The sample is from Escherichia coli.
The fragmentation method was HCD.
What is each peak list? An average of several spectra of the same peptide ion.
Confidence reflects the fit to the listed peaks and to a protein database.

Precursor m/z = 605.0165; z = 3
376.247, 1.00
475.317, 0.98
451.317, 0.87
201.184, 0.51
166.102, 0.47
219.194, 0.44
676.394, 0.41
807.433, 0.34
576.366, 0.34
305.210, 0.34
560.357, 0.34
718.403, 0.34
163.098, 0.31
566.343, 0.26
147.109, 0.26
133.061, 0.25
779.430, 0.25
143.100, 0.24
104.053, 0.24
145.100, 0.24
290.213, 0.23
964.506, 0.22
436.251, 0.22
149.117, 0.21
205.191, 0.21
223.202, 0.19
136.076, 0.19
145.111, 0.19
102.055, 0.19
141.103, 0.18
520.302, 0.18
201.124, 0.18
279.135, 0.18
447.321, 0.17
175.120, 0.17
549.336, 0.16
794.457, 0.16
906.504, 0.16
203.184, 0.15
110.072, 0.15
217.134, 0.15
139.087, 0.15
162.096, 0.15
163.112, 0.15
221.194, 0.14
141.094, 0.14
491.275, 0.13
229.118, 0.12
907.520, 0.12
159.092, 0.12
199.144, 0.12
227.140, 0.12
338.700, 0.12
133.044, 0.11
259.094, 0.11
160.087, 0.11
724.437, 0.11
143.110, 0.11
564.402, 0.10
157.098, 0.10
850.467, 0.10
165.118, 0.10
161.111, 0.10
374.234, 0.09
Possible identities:
* (+304.21)-SQVGMVLN(+0.98)LDK(+304.21), probability 99%
Mods: an iTRAQ 8-plex tag on the N-terminus, deamidation on N8 and an iTRAQ 8-plex tag on K11
Elemental formula: C65[13C]14H137N19[15N]2O24S
Theoretical neutral mass: 1812.0276 Da
Cleavages seen: 7 of 10
Peak annotations:
| m/z | ion |
|---|---|
| 451.32 | y1 |
| 566.34 | y2 |
| 794.46 | y4 |
| 520.30 | b2 |
| 676.39 | b4 |
| 807.43 | b5 |
| 906.50 | b6 |
| 779.43 | a5 |
| 104.05 | imm(M) |
| 305.21 | tag ion |
| 907.52 | b6 13C |